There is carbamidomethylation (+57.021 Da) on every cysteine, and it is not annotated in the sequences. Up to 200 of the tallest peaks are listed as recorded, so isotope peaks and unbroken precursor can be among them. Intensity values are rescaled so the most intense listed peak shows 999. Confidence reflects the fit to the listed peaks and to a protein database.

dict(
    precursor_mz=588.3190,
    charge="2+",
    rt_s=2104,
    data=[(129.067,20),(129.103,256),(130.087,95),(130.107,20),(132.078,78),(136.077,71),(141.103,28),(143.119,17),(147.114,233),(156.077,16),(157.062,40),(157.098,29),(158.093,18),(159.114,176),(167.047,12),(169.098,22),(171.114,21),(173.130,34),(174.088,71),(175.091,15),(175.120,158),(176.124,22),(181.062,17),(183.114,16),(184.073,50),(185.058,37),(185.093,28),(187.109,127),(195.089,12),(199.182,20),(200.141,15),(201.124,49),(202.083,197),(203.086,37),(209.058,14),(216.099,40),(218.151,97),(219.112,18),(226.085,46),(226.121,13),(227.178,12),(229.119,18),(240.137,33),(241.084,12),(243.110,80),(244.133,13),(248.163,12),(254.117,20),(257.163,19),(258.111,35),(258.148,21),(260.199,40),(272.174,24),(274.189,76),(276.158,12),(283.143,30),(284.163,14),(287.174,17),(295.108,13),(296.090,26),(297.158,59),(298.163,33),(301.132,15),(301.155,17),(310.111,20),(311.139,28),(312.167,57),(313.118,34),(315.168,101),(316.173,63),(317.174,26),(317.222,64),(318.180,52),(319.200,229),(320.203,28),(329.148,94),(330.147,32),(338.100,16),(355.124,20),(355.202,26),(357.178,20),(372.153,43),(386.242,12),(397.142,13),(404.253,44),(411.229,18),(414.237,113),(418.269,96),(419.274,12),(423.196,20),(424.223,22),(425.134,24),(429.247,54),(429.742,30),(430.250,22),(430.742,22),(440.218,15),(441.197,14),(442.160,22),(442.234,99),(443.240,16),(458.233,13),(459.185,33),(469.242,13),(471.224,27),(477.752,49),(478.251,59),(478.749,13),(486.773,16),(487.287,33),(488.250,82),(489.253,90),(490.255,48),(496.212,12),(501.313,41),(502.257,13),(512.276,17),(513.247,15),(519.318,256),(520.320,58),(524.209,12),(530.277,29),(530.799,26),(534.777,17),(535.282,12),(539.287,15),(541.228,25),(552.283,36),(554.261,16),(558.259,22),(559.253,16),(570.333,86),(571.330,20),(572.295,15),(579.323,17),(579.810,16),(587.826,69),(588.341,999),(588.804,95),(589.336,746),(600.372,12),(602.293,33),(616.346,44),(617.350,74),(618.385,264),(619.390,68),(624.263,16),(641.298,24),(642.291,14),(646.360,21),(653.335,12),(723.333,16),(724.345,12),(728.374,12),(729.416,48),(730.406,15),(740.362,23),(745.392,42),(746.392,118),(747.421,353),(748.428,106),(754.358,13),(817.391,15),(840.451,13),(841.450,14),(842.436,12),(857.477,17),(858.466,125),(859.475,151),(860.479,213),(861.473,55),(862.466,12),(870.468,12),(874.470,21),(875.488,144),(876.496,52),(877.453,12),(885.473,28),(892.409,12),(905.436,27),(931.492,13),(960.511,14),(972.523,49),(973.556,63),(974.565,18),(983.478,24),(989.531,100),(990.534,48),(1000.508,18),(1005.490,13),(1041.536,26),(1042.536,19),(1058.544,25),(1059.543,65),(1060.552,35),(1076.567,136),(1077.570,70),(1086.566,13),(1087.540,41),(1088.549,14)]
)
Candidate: VSNQEVTVTAK
Confidence: 99%
Mods: none | Chemical formula: C49H86N14O19 | Error: +3.5 ppm | Explained intensity: 32% | Bond coverage: 9 of 10 | Neutral mass: 1174.623 Da
Ion assignments: 129.10 y1-H2O; 130.09 y1-NH3; 130.11 y1-H2O M+1; 147.11 y1; 159.11 a2; 169.10 b2-H2O; 187.11 b2; 200.14 y2-H2O; 201.12 y2-NH3; 218.15 y2; 229.12 internal EV; 243.11 internal NQ; 258.11 internal QE; 283.14 b3-H2O; 301.16 b3; 319.20 y3; 320.20 y3 M+1; 357.18 internal QEV; 372.15 internal NQE; 418.27 y4; 419.27 y4 M+1; 429.25 y8-H2O++; 459.19 internal SNQE; 471.22 internal NQEV; 519.32 y5; 520.32 y5 M+1; 530.28 y10-NH3++; 541.23 b5-NH3; 558.26 b5; 579.81 p-NH3++; 600.37 y6-H2O; 618.39 y6; 619.39 y6 M+1; 729.42 y7-H2O; 730.41 y7-NH3; 740.36 b7-H2O; 857.48 y8-H2O; 858.47 y8-NH3; 875.49 y8; 876.50 y8 M+1; 989.53 y9; 990.53 y9 M+1; 1059.54 y10-NH3; 1060.55 y10-NH3 M+1; 1076.57 y10; 1077.57 y10 M+1
Likely also present: NSIIEKPTDR (2+), giving 175.12 y1; 202.08 b2; 315.17 b3; 488.25 y4; 616.35 y5; 745.39 y6

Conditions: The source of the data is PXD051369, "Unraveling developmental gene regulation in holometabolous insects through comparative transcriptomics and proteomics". Organism(s): Bombyx mori. Digestion was done with trypsin. Mass spectrometer: Orbitrap Exploris 480. Fragmentation method: HCD.